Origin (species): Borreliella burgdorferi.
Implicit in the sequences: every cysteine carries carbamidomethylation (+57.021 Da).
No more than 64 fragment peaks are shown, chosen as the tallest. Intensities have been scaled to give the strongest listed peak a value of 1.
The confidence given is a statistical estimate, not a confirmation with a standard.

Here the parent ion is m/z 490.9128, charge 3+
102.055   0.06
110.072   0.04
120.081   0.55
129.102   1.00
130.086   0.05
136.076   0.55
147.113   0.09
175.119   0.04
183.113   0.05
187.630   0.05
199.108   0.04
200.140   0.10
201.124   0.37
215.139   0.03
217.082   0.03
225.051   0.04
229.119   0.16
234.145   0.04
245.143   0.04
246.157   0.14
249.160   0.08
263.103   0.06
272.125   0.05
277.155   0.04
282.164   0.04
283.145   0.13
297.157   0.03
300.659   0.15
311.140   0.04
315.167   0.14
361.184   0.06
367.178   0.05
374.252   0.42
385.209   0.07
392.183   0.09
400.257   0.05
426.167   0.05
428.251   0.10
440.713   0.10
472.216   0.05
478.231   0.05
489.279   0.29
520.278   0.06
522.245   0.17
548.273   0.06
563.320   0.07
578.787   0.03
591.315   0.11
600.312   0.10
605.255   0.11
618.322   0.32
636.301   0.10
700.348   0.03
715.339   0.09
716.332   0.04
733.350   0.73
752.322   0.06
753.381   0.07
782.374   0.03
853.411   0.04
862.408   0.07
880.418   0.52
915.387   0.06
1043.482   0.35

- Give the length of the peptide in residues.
  12 residues long.

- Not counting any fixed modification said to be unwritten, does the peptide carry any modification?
  Yes (deamidation on N7).

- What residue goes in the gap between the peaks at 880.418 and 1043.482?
  They sit 163.064 apart, and that matches tyrosine (Y) (residue mass 163.063).

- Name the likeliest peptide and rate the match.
  AKDIYFN[Deamidated]EDARK
Match confidence: 99%
Alternative assignments: -

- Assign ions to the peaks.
  147.11 y1
374.25 y3
187.63 y3^2
489.28 y4
245.14 y4^2
618.32 y5
733.35 y6
367.18 y6^2
880.42 y7
440.71 y7^2
1043.48 y8
522.25 y8^2
578.79 y9^2
636.30 y10^2
700.35 y11^2
200.14 b2
315.17 b3
428.25 b4
591.32 b5
853.41 b7
129.10 y1-H2O
130.09 y1-NH3
600.31 y5-H2O
300.66 y5-H2O^2
715.34 y6-H2O
862.41 y7-H2O
183.11 b2-NH3
297.16 b3-H2O
361.18 b6-NH3^2
400.26 a4
563.32 a5
201.12 internal-DI-CO
229.12 internal-DI
249.16 internal-IY-CO
263.10 internal-FN[Deamidated]
277.16 internal-IY
283.15 internal-YF-CO
311.14 internal-YF
392.18 internal-DIY
426.17 internal-YFN[Deamidated]
472.22 internal-EDAR
520.28 internal-KDIY
102.06 imm. E
120.08 imm. F
136.08 imm. Y
716.33 y6-H2O+i

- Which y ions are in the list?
  y1, y3, y4, y5, y6, y7, y8, y9, y10 and y11.

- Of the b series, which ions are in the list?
  b2, b3, b4, b5 and b7.

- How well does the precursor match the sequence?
  The error is +1.0 ppm relative to the theoretical m/z of 490.9123.